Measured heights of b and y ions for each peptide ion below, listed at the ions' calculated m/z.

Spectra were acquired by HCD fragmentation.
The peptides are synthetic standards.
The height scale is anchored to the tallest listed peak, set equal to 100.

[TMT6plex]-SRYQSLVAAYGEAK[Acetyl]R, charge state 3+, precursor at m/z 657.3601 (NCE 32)
175.1190 34 y1
237.1553 7 b2^2
317.2022 1 b1
318.6870 3 b3^2
345.2245 3 y2
382.7163 8 b4^2
383.1981 10 y6^2
416.2616 32 y3
418.7167 2 y7^2
426.2323 24 b5^2
454.2352 1 y8^2
482.7743 58 b6^2
532.3085 94 b7^2
545.3042 11 y4
567.8271 93 b8^2
602.3256 67 y5
603.3456 100 b9^2
636.3667 7 b3
684.8773 26 b10^2
713.3880 19 b11^2
764.4252 6 b4
765.3890 49 y6
777.9093 37 b12^2
813.4279 14 b13^2
836.4261 42 y7
851.4573 2 b5
898.4807 10 b14^2
907.4632 79 y8
964.5413 9 b6
1006.5316 17 y9
1063.6097 8 b7
1119.6157 4 y10
1134.6469 5 b8
1205.6840 6 b9
1334.7063 2 y12

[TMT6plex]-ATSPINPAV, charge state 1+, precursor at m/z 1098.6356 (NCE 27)
286.1761 4 y3
301.2073 6 b1
400.2191 5 y4
402.2550 10 b2
489.2870 37 b3
586.3398 1 b4
610.3559 15 y6
697.3879 5 y7
699.4238 39 b5
798.4356 3 y8
813.4668 100 b6
910.5195 6 b7
981.5566 19 b8

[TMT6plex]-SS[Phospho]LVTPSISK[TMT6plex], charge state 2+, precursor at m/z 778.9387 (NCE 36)
317.2022 36 b1
376.2757 100 y1
463.3078 58 y2
484.2006 9 b2
576.3918 20 y3
663.4238 15 y4
696.3531 7 b4
760.4766 94 y5
861.5243 31 y6
960.5927 15 y7
1073.6768 8 y8
1240.6752 7 y9

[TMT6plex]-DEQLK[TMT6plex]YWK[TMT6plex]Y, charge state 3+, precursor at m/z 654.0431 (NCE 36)
182.0812 8 y1
345.1971 72 b1
474.2397 42 b2
536.8238 74 b5^2
539.3391 66 y2
602.2983 58 b3
618.3555 56 b6^2
623.3734 21 y5^2
679.9155 19 y6^2
711.3951 42 b7^2
715.3824 54 b4
725.4184 82 y3
743.9448 25 y7^2
808.4661 83 y8^2
888.4817 100 y4
1072.6403 23 b5
1235.7036 18 b6
1245.7396 12 y5

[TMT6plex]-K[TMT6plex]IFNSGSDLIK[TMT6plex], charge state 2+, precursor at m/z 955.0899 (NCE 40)
376.2757 100 y1
489.3598 20 y2
587.4281 80 b1
602.4438 39 y3
654.3716 52 b8^2
700.5121 23 b2
804.5028 7 y5
847.5806 14 b3
861.5243 10 y6
948.5563 12 y7
961.6235 26 b4
1048.6555 8 b5
1062.5992 8 y8
1105.6770 7 b6
1192.7090 8 b7
1209.6677 14 y9
1307.7360 57 b8
1322.7517 6 y10
1420.8201 9 b9

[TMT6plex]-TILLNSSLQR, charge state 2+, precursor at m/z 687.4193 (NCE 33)
175.1190 100 y1
303.1775 7 y2
331.2179 61 b1
416.2616 2 y3
444.3019 45 b2
503.2936 6 y4
557.3860 47 b3
590.3256 10 y5
670.4701 34 b4
704.3686 25 y6
784.5130 14 b5
817.4526 26 y7
871.5450 8 b6
930.5367 30 y8
958.5771 19 b7
1043.6207 25 y9
1071.6611 8 b8
1199.7197 13 b9

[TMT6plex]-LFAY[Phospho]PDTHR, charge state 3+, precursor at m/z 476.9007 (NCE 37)
156.5926 5 y2^2
175.1190 33 y1
207.1164 7 y3^2
312.1779 12 y2
313.1562 19 y5^2
343.2543 36 b1
413.2256 44 y3
490.3227 66 b2
528.2525 32 y4
561.3598 100 b3
625.3052 49 y5
804.3895 11 b4
868.3349 3 y6
1016.4692 2 b6

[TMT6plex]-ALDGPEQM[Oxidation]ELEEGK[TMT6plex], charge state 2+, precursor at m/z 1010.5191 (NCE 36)
301.2073 25 b1
376.2757 8 y1
414.2914 17 b2
433.2972 26 y2
529.3184 100 b3
562.3398 17 y3
586.3398 13 b4
691.3824 13 y4
804.4664 11 y5
812.4351 9 b6
933.5090 9 y6
940.4937 9 b7
1216.5718 2 b9
1491.7198 8 y11